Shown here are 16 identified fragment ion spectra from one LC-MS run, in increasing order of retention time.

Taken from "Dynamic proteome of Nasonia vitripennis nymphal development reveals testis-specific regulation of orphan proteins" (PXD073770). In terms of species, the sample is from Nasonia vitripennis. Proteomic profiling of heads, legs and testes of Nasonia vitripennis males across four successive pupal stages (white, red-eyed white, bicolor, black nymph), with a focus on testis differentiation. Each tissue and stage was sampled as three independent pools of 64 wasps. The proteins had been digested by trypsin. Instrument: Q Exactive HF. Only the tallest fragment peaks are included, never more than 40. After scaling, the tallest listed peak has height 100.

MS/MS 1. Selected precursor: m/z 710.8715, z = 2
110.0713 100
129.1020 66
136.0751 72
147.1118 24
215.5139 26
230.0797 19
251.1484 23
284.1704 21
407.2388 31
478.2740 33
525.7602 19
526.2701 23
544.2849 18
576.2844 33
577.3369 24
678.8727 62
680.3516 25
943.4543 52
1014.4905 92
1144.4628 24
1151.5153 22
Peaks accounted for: 147.11 = y(1) +K | 284.17 = y(2) +H | 943.45 = y(8) | 1014.49 = y(9) +A | 576.28 = y(10) 2+ +H | 407.24 = b(4) | 478.27 = b(5) +A | 577.34 = b(6) +V | 544.28 = y(10)-CH4SO 2+ | 129.10 = a(2) | 678.87 = prec-CH4SO 2+ | 251.15 = internal-LH | 110.07 = immonium H
Possible sequences:
#1 GVLHAVEQM(+15.99)GVHK (confidence 0.99)
Chemical formula: C61H101N19O18S; Monoisotopic mass: 1419.7293 Da; Protein: Uncharacterized protein (A0A7M7H3I1); Residues: 156-168

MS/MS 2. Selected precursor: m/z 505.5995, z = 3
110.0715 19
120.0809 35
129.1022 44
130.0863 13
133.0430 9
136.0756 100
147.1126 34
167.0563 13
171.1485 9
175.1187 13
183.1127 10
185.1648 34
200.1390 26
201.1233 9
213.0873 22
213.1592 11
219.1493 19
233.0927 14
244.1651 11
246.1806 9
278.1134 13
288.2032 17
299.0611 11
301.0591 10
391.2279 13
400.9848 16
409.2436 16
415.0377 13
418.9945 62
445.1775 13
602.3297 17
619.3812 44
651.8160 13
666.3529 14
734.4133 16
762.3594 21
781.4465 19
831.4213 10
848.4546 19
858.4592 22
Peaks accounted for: 147.11 = y(1) +K | 858.46 = y(7) | 651.82 = y(11) 2+ | 213.16 = b(2) +IV | 129.10 = y(1)-H2O | 130.09 = y(1)-NH3 | 185.16 = a(2)
Possible sequences:
#1 IVPDMTPEEVEKK (confidence 0.90)
Chemical formula: C66H111N15O23S; Monoisotopic mass: 1513.7698 Da; Protein: Peptidase M20 dimerisation domain-containing protein (A0A7M7HCK2); Residues: 348-360

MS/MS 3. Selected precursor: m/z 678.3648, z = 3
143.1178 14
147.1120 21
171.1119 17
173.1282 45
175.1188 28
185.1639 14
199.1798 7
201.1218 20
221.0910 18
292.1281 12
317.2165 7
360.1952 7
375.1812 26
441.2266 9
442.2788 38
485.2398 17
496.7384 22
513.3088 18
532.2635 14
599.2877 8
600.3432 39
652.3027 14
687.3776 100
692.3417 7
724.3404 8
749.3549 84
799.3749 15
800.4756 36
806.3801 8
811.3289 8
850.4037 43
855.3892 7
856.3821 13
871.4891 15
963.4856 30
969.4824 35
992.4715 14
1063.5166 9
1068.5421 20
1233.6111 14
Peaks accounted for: 175.12 = y(1) +R | 442.28 = y(4) +PLG | 513.31 = y(5) +A | 600.34 = y(6) +S | 687.38 = y(7) +S | 800.48 = y(8) +L | 871.49 = y(9) +A | 171.11 = b(2) +VA | 1233.61 = b(13) | 143.12 = a(2)
Possible sequences:
#1 VAPDAHVTVSGQALSSAPLGR (confidence 0.90)
Chemical formula: C87H145N27O29; Monoisotopic mass: 2032.0702 Da

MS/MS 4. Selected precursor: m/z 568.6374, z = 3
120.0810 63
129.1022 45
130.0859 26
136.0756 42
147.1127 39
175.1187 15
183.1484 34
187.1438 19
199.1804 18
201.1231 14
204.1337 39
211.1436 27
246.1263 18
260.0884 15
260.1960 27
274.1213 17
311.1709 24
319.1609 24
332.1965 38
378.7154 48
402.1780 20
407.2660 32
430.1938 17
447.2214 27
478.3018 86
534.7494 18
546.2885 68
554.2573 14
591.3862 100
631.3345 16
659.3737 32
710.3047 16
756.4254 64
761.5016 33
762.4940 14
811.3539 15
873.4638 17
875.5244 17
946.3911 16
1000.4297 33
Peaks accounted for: 147.11 = y(1) +K | 260.20 = y(2) +I | 407.27 = y(3) +F | 204.13 = y(3) 2+ | 478.30 = y(4) +A | 591.39 = y(5) +I | 761.50 = y(7) +GL | 875.52 = y(8) +N | 554.26 = b(5) | 1000.43 = b(10) | 129.10 = y(1)-H2O | 130.09 = y(1)-NH3 | 710.30 = b(7)-H2O | 811.35 = b(8)-H2O | 187.14 = a(2) | 332.20 = internal-IAF | 120.08 = immonium F
Possible sequences:
#1 ITSHDSSTNGLIAFIK (confidence 0.99)
Chemical formula: C75H122N20O25; Monoisotopic mass: 1702.8890 Da; Protein: Glucose-6-phosphate isomerase (100115189, A0A7M6UW58); Residues: 538-553
Another precursor seems to contribute: AGLC(+57.02)IGDSGDPLVQDGK, charge 3, m/z 567.94; its peaks: 319.16 = y(3) | 402.18 = b(4) | 447.22 = y(4) | 546.29 = y(5) | 659.37 = y(6) | 756.43 = y(7) | 946.39 = b(10)

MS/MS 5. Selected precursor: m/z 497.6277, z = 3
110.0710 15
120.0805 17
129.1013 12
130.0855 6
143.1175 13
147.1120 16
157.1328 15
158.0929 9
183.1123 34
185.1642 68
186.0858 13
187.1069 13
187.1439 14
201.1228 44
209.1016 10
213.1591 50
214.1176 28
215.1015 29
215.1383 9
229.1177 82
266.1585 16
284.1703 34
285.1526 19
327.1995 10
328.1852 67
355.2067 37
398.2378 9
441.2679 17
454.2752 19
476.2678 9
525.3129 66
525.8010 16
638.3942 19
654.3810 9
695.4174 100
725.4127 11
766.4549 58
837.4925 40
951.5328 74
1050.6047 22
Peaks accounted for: 147.11 = y(1) +K | 284.17 = y(2) +H | 355.21 = y(3) +A | 454.28 = y(4) +V | 525.31 = y(5) +A | 638.39 = y(6) +I | 695.42 = y(7) +G | 766.45 = y(8) +A | 837.49 = y(9) +A | 951.53 = y(10) +N | 476.27 = y(10) 2+ | 1050.60 = y(11) +V | 525.80 = y(11) 2+ | 229.12 = b(2) +LD | 328.19 = b(3) +V | 441.27 = b(4) +L | 654.38 = b(6) +VN | 725.41 = b(7) +A | 129.10 = y(1)-H2O | 130.09 = y(1)-NH3 | 266.16 = y(2)-H2O | 201.12 = a(2) | 158.09 = internal-NA-CO | 185.16 = internal-VL-CO | 186.09 = internal-NA | 187.11 = internal-DV-CO | 209.10 = internal-AH | 213.16 = internal-VL | 214.12 = internal-VN | 215.10 = internal-DV | 285.15 = internal-VNA | 327.20 = internal-LVN | 398.24 = internal-LVNA | 110.07 = immonium H
Possible sequences:
#1 LDVLVNAAGIAVAHK (confidence 0.99)
Chemical formula: C67H115N19O19; Monoisotopic mass: 1489.8617 Da; Protein: 3-hydroxyacyl-CoA dehydrogenase type-2 (100114736, A0A7M7G9I7); Residues: 79-93

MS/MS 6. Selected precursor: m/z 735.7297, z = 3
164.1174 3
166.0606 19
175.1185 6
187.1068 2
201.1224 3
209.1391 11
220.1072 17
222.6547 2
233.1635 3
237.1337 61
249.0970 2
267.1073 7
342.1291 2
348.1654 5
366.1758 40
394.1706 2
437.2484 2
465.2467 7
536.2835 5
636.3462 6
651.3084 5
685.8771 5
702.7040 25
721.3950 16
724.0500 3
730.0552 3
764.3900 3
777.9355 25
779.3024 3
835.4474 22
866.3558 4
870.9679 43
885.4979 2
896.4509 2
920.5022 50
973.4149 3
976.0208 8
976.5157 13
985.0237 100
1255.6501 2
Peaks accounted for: 175.12 = y(1) +R | 222.65 = y(3) 2+ +LR | 636.35 = y(12) 2+ | 685.88 = y(13) 2+ +V | 721.40 = y(14) 2+ +A | 777.94 = y(15) 2+ +I | 870.97 = y(17) 2+ +AD | 920.50 = y(18) 2+ +V | 985.02 = y(19) 2+ +E | 702.70 = y(20) 3+ +H | 237.13 = b(2) +VH | 366.18 = b(3) +E | 465.25 = b(4) +V | 536.28 = b(5) +A | 651.31 = b(6) +D | 764.39 = b(7) +I | 976.02 = y(19)-H2O 2+ | 976.52 = y(19)-NH3 2+ | 348.17 = b(3)-H2O | 209.14 = a(2) | 437.25 = a(4) | 730.06 = prec-NH3 3+ | 187.11 = internal-VS | 249.10 = internal-HE-H2O | 267.11 = internal-HE
Possible sequences:
#1 VHEVADIAVANANAAVSELRR (confidence 0.99)
Chemical formula: C93H157N31O31; Monoisotopic mass: 2204.1662 Da

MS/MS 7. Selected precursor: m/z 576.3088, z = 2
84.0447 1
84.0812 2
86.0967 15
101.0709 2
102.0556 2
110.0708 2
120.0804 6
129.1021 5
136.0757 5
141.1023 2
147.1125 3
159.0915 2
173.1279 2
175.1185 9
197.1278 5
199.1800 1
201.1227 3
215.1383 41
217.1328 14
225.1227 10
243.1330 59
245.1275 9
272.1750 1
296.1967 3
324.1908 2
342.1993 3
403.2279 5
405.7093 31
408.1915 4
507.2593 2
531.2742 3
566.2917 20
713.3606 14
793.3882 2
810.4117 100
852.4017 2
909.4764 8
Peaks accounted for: 175.12 = y(1) +R | 403.23 = y(3) +VE | 566.29 = y(4) +Y | 713.36 = y(5) +F | 810.41 = y(6) +P | 405.71 = y(6) 2+ | 909.48 = y(7) +V | 243.13 = b(2) +EL | 342.20 = b(3) +V | 793.39 = y(6)-NH3 | 225.12 = b(2)-H2O | 324.19 = b(3)-H2O | 102.06 = a(1) | 215.14 = a(2) | 197.13 = internal-VP | 217.13 = internal-PF-CO | 245.13 = internal-PF | 408.19 = internal-PFY | 507.26 = internal-VPFY | 84.04 = immonium E-H2O | 86.10 = immonium L/I | 120.08 = immonium F | 136.08 = immonium Y
Possible sequences:
#1 ELVPFYVER (confidence 0.99)
Chemical formula: C55H82N12O15; Monoisotopic mass: 1150.6023 Da; Protein: glutathione transferase (100115470, A0A7M7TEH3); Residues: 123-131

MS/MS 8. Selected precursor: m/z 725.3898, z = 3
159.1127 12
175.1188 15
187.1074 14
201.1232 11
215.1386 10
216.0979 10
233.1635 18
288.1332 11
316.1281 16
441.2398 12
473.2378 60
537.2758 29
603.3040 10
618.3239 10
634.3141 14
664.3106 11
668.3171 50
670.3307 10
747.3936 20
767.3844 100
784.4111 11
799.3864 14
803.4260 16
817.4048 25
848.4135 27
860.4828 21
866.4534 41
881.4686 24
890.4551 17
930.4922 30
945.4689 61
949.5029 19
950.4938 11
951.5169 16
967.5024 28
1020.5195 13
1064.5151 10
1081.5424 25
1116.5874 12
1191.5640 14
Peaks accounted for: 848.41 = y(7) | 945.47 = y(8) +P | 473.24 = y(8) 2+ | 187.11 = b(2) +SV | 1116.59 = b(10) | 784.41 = y(7)-CH4SO | 881.47 = y(8)-CH4SO | 441.24 = y(8)-CH4SO 2+ | 951.52 = b(9)-H2O | 159.11 = a(2)
Possible sequences:
#1 SVIPEKDVTFLPPITQM(+15.99)DK (confidence 0.90)
Chemical formula: C98H160N22O31S; Monoisotopic mass: 2173.1341 Da; Protein: Fumarylacetoacetase-like C-terminal domain-containing protein (A0A7M7LK11); Residues: 101-119

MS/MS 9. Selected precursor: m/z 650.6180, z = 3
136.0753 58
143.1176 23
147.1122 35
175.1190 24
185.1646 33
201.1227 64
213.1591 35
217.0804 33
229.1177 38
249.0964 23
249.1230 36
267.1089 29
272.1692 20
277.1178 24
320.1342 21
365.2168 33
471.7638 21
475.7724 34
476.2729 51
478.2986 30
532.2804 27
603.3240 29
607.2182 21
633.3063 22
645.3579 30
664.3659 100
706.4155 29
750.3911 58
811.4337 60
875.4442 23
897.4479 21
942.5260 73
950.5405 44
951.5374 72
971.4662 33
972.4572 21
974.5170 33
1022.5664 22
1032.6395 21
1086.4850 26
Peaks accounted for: 147.11 = y(1) +K | 365.22 = y(3) +FA | 478.30 = y(4) +L | 664.37 = y(6) +GE | 811.43 = y(7) +F | 971.47 = y(8) +C(+57.02) | 1086.49 = y(9) +D | 201.12 = y(2)-NH3 | 217.08 = a(2) | 607.22 = internal-PYC(+57.02)AD | 136.08 = immonium Y
Possible sequences:
#1 DEKPYC(+57.02)ADC(+57.02)FGELFAK (confidence 0.90)
Chemical formula: C86H124N20O28S2; Monoisotopic mass: 1948.8335 Da

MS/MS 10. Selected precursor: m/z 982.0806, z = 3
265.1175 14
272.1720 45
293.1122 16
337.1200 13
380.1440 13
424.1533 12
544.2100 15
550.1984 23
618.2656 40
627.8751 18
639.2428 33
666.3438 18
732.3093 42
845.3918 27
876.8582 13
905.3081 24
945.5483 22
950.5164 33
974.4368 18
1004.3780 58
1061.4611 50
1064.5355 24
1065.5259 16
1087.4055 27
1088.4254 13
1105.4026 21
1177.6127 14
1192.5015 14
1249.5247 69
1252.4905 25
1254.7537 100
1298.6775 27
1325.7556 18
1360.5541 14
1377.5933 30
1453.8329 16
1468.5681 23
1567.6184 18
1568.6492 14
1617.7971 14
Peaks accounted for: 272.17 = y(2) +PR | 618.27 = y(5) +GC(+57.02)E | 732.31 = y(6) +N | 845.39 = y(7) +L | 974.44 = y(8) +E | 1061.46 = y(9) +S | 1192.50 = y(10) +M | 1249.52 = y(11) +G | 1377.59 = y(12) +Q | 905.31 = b(8) | 1004.38 = b(9) +V | 1252.49 = b(11) +TF | 1468.57 = b(13) +SE | 1567.62 = b(14) +V | 876.86 = b(16) 2+ +QG | 544.21 = y(4)-NH3 | 1360.55 = y(12)-NH3 | 1087.41 = b(10)-H2O
Possible sequences:
#1 HGMEDGDYVTFSEVQGMSELNGC(+57.02)EPR (confidence 0.99)
Chemical formula: C121H182N34O46S3; Monoisotopic mass: 2943.2110 Da; Protein: E1 ubiquitin-activating enzyme (A0A7M7T829); Residues: 240-265

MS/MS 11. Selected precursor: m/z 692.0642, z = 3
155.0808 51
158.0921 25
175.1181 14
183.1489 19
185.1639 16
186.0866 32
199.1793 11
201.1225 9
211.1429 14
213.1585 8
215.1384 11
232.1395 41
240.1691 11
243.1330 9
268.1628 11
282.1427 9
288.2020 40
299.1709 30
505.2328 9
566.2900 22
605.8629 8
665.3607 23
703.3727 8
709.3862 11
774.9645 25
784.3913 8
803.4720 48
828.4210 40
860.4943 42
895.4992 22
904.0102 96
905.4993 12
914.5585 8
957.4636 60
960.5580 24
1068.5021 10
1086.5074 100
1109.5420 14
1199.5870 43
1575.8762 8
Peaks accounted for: 175.12 = y(1) +R | 232.14 = y(2) +G | 605.86 = y(11) 2+ | 774.96 = y(14) 2+ +PIQ | 803.47 = y(15) 2+ +G | 860.49 = y(16) 2+ +N | 904.01 = y(17) 2+ +S | 960.56 = y(18) 2+ +I | 155.08 = b(2) +GP | 268.16 = b(3) +I | 158.09 = y(1)-NH3 | 895.50 = y(17)-NH3 2+ | 240.17 = a(3) | 183.15 = internal-PI-CO | 185.16 = internal-LV-CO | 201.12 = internal-IS | 211.14 = internal-PI | 213.16 = internal-LV
Possible sequences:
#1 GPISNGPIQTRPLVALLDGR (confidence 0.90)
Chemical formula: C91H156N28O27; Monoisotopic mass: 2073.1695 Da
Another precursor seems to contribute: NALEEYVYDLR, charge 2, m/z 692.84; its peaks: 186.09 = b(2) | 288.20 = y(2) | 299.17 = b(3) | 566.29 = y(4) | 665.36 = y(5) | 828.42 = y(6) | 957.46 = y(7) | 1086.51 = y(8) | 1199.59 = y(9)

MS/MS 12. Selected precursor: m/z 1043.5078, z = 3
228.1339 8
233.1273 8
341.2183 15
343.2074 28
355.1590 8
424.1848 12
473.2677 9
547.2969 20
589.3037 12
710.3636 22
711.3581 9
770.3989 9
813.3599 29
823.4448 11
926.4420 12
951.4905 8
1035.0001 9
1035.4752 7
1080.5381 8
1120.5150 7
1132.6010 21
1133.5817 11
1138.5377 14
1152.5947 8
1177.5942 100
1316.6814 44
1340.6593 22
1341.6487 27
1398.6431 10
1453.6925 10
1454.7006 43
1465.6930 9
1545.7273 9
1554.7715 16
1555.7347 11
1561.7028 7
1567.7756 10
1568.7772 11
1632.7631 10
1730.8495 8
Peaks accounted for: 343.21 = y(3) +PAR | 547.30 = y(5) +GF | 710.36 = y(6) +Y | 823.44 = y(7) +L | 951.49 = y(8) +Q | 1080.54 = y(9) +E | 1177.59 = y(10) +P | 589.30 = y(10) 2+ | 1340.66 = y(11) +Y | 1454.70 = y(12) +N | 1567.78 = y(13) +I | 1730.85 = y(14) +Y | 1138.54 = b(11) | 1398.64 = b(13) +PY | 1561.70 = b(14) +Y | 1120.52 = b(11)-H2O | 228.13 = internal-IN | 355.16 = internal-PEQ | 424.18 = internal-PYY | 1568.78 = y(13) M+1
Possible sequences:
#1 ESIKGAYSSQSPYYINYPEQLYGFPAR (confidence 0.90)
Chemical formula: C145H206N34O44; Monoisotopic mass: 3127.4927 Da; Protein: Uncharacterized protein (A0A7M7G0T6); Residues: 592-618

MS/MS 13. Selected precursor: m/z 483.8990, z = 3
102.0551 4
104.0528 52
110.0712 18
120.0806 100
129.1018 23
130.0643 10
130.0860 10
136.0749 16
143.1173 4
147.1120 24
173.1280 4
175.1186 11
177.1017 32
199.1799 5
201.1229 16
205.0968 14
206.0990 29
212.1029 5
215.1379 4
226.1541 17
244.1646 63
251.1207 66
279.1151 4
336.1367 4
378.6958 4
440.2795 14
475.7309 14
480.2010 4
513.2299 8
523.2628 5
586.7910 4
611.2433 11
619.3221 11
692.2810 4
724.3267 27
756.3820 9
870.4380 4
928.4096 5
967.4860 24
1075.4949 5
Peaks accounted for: 147.11 = y(1) +K | 244.16 = y(2) +P | 619.32 = y(5) +MML | 756.38 = y(6) +H | 378.70 = y(6) 2+ | 870.44 = y(7) +N | 967.49 = y(8) +P | 279.12 = b(2) +MF | 336.14 = b(3) +G | 129.10 = y(1)-H2O | 130.09 = y(1)-NH3 | 226.15 = y(2)-H2O | 475.73 = y(8)-NH3 2+ | 251.12 = a(2) | 177.10 = internal-FG-CO | 205.10 = internal-FG | 212.10 = internal-PN | 480.20 = internal-PNHM | 513.23 = internal-HMML | 611.24 = internal-PNHMM | 724.33 = internal-PNHMML | 104.05 = immonium M | 110.07 = immonium H | 120.08 = immonium F
Possible sequences:
#1 MFGFPNHMMLPK (confidence 0.99)
Chemical formula: C67H100N16O14S3; Monoisotopic mass: 1448.6767 Da

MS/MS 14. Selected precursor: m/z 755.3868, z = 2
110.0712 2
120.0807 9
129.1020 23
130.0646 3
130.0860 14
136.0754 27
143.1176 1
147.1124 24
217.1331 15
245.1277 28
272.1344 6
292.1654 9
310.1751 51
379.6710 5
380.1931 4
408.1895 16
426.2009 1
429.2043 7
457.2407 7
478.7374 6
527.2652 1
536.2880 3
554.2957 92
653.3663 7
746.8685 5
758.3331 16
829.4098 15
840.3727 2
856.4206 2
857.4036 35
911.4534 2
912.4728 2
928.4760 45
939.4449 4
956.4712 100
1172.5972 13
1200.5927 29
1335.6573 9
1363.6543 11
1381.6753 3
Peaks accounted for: 147.11 = y(1) +K | 310.18 = y(2) +Y | 457.24 = y(3) +F | 554.30 = y(4) +P | 653.37 = y(5) +V | 272.13 = b(2) +RD | 758.33 = b(5) +WWN | 379.67 = b(5) 2+ | 857.40 = b(6) +V | 429.20 = b(6) 2+ | 956.47 = b(7) +V | 478.74 = b(7) 2+ | 527.27 = b(8) 2+ +P | 1200.59 = b(9) +F | 1363.65 = b(10) +Y | 129.10 = y(1)-H2O | 130.09 = y(1)-NH3 | 292.17 = y(2)-H2O | 536.29 = y(4)-H2O | 1335.66 = y(10)-H2O | 840.37 = b(6)-NH3 | 939.44 = b(7)-NH3 | 829.41 = a(6) | 928.48 = a(7) | 1172.60 = a(9) | 746.87 = prec-NH3 2+ | 217.13 = internal-PF-CO | 245.13 = internal-PF | 408.19 = internal-PFY | 120.08 = immonium F | 136.08 = immonium Y
Possible sequences:
#1 RDWWNVVPFYK (confidence 0.99)
Chemical formula: C75H100N18O16; Monoisotopic mass: 1508.7565 Da

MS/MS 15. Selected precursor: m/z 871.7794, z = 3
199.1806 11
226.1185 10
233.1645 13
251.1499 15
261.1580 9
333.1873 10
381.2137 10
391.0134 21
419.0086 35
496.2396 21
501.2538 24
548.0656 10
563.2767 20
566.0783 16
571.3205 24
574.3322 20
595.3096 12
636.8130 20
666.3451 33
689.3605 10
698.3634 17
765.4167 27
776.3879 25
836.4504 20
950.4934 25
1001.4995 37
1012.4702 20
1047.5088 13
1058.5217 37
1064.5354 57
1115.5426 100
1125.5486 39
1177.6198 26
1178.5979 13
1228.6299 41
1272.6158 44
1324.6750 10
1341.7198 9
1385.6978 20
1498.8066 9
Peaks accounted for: 333.19 = y(3) +TGR | 574.33 = y(6) +AGL | 689.36 = y(7) +D | 776.39 = y(8) +S | 1001.50 = y(10) +PQ | 501.25 = y(10) 2+ | 1058.52 = y(11) +G | 1115.54 = y(12) +G | 1228.63 = y(13) +I | 1341.72 = y(14) +I | 698.36 = b(6) | 1012.47 = b(9) +PC(+57.02)G | 1125.55 = b(10) +L | 563.28 = b(10) 2+ | 1272.62 = b(11) +F | 636.81 = b(11) 2+ | 1385.70 = b(12) +I | 1498.81 = b(13) +I | 1324.68 = y(14)-NH3 | 1047.51 = b(20)-NH3 2+ | 226.12 = internal-PQ | 233.16 = internal-LF-CO | 261.16 = internal-LF
Possible sequences:
#1 TVFHVNPC(+57.02)GLFIIGGPQSDAGLTGR (confidence 0.99)
Chemical formula: C116H181N33O34S; Monoisotopic mass: 2612.3169 Da

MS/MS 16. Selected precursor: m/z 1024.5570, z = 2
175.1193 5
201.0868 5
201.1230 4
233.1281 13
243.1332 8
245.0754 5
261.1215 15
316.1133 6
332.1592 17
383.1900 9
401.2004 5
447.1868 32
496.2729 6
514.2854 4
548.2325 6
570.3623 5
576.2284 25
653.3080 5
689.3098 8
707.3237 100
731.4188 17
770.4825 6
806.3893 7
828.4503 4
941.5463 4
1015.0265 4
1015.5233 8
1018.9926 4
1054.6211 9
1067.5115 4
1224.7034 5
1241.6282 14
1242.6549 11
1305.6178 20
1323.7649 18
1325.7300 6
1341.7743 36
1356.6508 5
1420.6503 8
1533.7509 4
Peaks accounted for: 707.32 = y(6) | 806.39 = y(7) +V | 570.36 = b(6) | 770.48 = b(8) +SI | 941.55 = b(10) +GN | 1054.62 = b(11) +L | 1341.77 = b(14) +STV | 243.13 = y(2)-H2O | 689.31 = y(6)-H2O | 1224.70 = b(13)-H2O | 1323.76 = b(14)-H2O | 828.45 = b(17)-NH3 2+ | 201.12 = internal-TV | 233.13 = internal-PY-CO | 245.08 = internal-DE | 261.12 = internal-PY | 316.11 = internal-ADE | 332.16 = internal-PYA | 447.19 = internal-PYAD | 576.23 = internal-PYADE
Possible sequences:
#1 GKLTVASIGNLSTVPYADEL (confidence 0.90)
Chemical formula: C91H150N22O31; Monoisotopic mass: 2047.0837 Da; Protein: Cytochrome b-c1 complex subunit 2, mitochondrial (100124277, A0A7M6UFT2); Residues: 422-441